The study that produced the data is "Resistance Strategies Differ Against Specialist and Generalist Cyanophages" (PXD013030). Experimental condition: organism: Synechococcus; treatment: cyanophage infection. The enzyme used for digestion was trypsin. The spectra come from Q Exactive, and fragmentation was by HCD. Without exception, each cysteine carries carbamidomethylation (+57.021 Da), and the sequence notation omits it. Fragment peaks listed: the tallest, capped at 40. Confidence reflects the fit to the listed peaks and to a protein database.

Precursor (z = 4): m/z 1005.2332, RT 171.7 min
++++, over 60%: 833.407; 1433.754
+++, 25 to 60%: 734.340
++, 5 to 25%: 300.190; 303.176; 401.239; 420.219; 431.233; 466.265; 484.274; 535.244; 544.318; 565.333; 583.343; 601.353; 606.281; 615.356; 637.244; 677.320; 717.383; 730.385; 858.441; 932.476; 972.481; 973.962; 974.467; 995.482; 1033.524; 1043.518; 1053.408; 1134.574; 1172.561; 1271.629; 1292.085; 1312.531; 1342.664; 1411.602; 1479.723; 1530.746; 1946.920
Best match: DPELRVQVVDQRTAFDSDPDGFSTAVEANQDALQQR
Assignment confidence: 90%
Modifications: none | Theoretical neutral mass: 4016.9100 Da | Mass error: -1.6 ppm | Matched intensity: 33% | Precursor neutral mass: 4016.904 Da
Fragment ions: 303.176: y2, 431.233: y3, 544.318: y4, 615.356: y5, 730.385: y6, 858.441: y7, 972.481: y8, 973.962: y18²⁺, 974.467: y18²⁺ iso1, 1043.518: y9, 1134.574: b10-NH3, 1172.561: y10, 1271.629: y11, 1292.085: y24²⁺, 1342.664: y12, 1530.746: y14, 1946.920: y18